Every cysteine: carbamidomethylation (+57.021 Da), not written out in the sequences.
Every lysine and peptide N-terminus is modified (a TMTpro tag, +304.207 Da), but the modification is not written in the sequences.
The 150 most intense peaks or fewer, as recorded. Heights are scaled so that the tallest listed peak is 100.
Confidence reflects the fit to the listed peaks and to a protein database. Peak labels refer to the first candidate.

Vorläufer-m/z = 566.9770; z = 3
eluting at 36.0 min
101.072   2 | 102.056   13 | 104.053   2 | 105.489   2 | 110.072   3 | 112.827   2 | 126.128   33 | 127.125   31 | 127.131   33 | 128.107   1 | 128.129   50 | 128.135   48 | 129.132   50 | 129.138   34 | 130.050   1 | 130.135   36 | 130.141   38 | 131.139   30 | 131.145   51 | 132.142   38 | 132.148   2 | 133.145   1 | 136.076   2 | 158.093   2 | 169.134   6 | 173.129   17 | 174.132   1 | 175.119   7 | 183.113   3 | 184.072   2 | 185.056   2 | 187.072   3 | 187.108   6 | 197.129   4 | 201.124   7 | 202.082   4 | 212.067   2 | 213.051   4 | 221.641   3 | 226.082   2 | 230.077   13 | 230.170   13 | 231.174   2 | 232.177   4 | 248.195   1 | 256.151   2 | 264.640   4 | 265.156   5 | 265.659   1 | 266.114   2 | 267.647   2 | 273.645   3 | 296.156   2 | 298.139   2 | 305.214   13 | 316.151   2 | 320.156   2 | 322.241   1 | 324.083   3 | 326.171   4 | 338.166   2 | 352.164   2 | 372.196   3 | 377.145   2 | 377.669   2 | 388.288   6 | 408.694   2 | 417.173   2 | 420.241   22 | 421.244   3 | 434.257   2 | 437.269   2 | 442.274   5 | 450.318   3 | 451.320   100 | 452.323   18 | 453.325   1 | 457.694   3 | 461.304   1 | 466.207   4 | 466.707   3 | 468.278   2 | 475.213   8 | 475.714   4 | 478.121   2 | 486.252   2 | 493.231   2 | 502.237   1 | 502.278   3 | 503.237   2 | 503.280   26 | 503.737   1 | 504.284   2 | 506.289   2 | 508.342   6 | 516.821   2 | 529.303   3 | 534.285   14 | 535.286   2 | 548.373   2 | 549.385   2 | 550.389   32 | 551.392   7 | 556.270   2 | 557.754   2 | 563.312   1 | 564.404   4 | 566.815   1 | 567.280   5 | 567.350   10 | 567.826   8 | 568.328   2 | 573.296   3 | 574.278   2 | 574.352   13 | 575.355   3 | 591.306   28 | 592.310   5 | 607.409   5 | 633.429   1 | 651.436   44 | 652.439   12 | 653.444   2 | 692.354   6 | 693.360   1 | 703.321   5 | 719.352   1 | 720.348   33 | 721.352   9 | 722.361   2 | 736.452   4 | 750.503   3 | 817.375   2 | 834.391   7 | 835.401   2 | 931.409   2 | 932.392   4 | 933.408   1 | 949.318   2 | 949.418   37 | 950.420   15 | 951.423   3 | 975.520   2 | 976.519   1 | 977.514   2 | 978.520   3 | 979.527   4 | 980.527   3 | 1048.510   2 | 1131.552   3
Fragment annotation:
immonium E: 102.056
reporter ion: 126.128
reporter ion: 127.125
reporter ion: 127.131
reporter ion: 128.129
reporter ion: 128.135
reporter ion: 129.132
reporter ion: 129.138
reporter ion: 130.135
reporter ion: 130.141
reporter ion: 131.139
reporter ion: 131.145
reporter ion: 132.142
reporter ion: 132.148
reporter ion: 133.145
internal VT-28: 173.129
internal VT-28 13C: 174.132
internal VT-18: 183.113
internal GE: 187.072
internal VT: 201.124
internal ND-28: 202.082
internal ND: 230.077
internal DVT-18: 298.139
intact tag: 305.214
internal DVT: 316.151
b1: 420.241
b1 13C: 421.244
y1: 451.320
y1 13C: 452.323
y1 13C2: 453.325
a2: 506.289
b2: 534.285
b2 13C: 535.286
y2: 550.389
y2 13C: 551.392
a3: 563.312
b3-18: 573.296
b3-17: 574.278
b3: 591.306
b3 13C: 592.310
y3-18: 633.429
y3: 651.436
y3 13C: 652.439
y3 13C2: 653.444
a4: 692.354
a4 13C: 693.360
b4-17: 703.321
b4: 720.348
b4 13C: 721.352
b4 13C2: 722.361
y4: 750.503
b5: 834.391
b5 13C: 835.401
b6-18: 931.409
b6-17: 932.392
b6: 949.418
b6 13C: 950.420
b6 13C2: 951.423
Top hit: DNGENDVTVK
Posterior probability: 0.99
Molecular formula: C59[13C]14H121N15[15N]4O26 | Calculated mass: 1697.9081 Da | Share of listed intensity explained: 77% | Bond coverage: 9 of 9 | Source protein: Probable cinnamyl alcohol dehydrogenase 9 (CAD9, P42734) | Protein's organism: Arabidopsis thaliana | Stretches of unproven order: none

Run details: Taxon: Arabidopsis thaliana. Recorded for this sample: material: seedlings; medium: MS solid medium. Enzymatic digestion was performed using trypsin. Instrument used: Q Exactive HF. Fragmentation used: HCD.